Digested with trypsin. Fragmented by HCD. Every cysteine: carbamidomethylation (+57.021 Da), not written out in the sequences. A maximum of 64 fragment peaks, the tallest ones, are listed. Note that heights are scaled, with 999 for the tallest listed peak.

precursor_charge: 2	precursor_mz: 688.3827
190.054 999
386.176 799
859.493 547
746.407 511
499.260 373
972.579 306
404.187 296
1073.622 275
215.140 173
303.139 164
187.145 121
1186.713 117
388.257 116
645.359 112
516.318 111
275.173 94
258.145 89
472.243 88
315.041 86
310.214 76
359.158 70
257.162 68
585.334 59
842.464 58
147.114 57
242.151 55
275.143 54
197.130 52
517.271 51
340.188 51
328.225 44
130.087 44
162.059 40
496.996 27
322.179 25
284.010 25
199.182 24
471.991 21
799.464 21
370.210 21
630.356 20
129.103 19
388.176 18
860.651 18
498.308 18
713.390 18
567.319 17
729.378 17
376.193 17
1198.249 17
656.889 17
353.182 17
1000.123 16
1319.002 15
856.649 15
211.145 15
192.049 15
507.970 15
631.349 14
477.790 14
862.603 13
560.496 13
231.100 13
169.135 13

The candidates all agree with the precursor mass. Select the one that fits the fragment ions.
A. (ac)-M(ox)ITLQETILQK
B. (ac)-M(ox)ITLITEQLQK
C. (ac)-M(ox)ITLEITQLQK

Choice B ((ac)-M(ox)ITLITEQLQK). The number of matched b and y ions is 11 for A, 15 for B and 12 for C.

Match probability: 99%
Marked peaks: 129.103 [y1-H2O], 130.087 [y1-NH3], 147.114 [y1], 162.059 [a1], 187.145 [internal-IT-CO], 190.054 [b1], 197.130 [internal-IT-H2O], 215.140 [internal-IT], 231.100 [internal-TE], 242.151 [internal-QL], 257.162 [y2-H2O], 258.145 [y2-NH3], 275.143 [a2], 275.173 [y2], 303.139 [b2], 310.214 [internal-ITL-H2O], 328.225 [internal-ITL], 340.188 [b3-CH4SO], 359.158 [internal-TEQ], 370.210 [internal-QLQ], 376.193 [a3], 386.176 [b3-H2O], 388.257 [y3], 404.187 [b3], 472.243 [internal-ITEQ], 477.790 [y8-H2O²⁺], 498.308 [y4-H2O], 499.260 [b4-H2O], 516.318 [y4], 517.271 [b4], 630.356 [b5], 645.359 [y5], 713.390 [b6-H2O], 729.378 [y6-NH3], 746.407 [y6], 842.464 [y7-NH3], 859.493 [y7], 972.579 [y8], 1073.622 [y9], 1186.713 [y10]